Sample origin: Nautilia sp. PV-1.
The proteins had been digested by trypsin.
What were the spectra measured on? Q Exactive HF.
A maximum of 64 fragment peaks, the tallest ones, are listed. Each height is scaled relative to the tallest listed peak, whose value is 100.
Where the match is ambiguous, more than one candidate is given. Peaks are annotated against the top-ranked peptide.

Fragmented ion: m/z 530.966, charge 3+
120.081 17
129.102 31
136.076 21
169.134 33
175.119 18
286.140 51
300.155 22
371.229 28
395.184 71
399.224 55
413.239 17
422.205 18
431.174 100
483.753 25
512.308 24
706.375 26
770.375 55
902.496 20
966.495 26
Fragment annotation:
  770.375 y6
  966.495 y8 +PV
  483.753 y8^2
  286.140 b3 +VAD
  399.224 b4 +L
  512.308 b5 +I
  129.102 y1-H2O
  371.229 a4
  300.155 ADL internal
  413.239 ADLI internal
  136.076 Y immonium
Suggested sequence: VADLILPVSMIYEK 90%
Mods: none; Elemental formula: C74H123N15O21S; Share of listed intensity explained: 54%; Bond coverage: 5 of 13; From protein: Periplasmic nitrate reductase (napA, B9L8L4); Residues: 567-580; Neutral mass: 1589.876 Da